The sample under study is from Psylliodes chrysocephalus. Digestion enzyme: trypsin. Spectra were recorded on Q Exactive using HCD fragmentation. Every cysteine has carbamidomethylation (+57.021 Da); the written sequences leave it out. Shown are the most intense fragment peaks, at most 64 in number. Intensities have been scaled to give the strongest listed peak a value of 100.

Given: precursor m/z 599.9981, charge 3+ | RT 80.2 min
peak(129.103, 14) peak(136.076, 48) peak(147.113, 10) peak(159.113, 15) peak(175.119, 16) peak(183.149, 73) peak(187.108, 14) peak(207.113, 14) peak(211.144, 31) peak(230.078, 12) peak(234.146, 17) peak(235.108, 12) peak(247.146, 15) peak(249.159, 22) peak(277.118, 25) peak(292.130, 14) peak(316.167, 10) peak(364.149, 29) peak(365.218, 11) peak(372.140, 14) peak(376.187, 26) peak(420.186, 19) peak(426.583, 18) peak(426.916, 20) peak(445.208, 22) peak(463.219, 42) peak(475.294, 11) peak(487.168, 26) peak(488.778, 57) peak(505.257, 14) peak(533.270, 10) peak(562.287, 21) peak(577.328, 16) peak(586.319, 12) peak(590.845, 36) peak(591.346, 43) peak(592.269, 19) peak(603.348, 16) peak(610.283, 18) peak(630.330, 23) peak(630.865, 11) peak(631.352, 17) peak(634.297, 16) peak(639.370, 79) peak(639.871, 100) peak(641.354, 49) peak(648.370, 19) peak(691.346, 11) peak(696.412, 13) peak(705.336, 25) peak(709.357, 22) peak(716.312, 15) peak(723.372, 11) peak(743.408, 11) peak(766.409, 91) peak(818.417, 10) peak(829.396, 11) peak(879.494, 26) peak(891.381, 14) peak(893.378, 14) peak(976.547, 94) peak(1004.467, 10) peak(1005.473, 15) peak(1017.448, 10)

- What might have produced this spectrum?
  VSFEVFLPIYQQISK (99%)

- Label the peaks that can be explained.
  129.103	y1-H2O
136.076	immonium Y
147.113	y1
159.113	a2
187.108	b2
234.146	y2
316.167	b3-H2O
364.149	int. SFE
376.187	int. FEV
420.186	int. YQQ
445.208	b4-H2O
463.219	b4
475.294	y4
488.778	y8++
533.270	int. IYQQ
562.287	b5
586.319	y5-NH3
603.348	y5
630.330	int. PIYQQ
691.346	b6-H2O
709.357	b6
743.408	int. PIYQQI
766.409	y6
879.494	y7
976.547	y8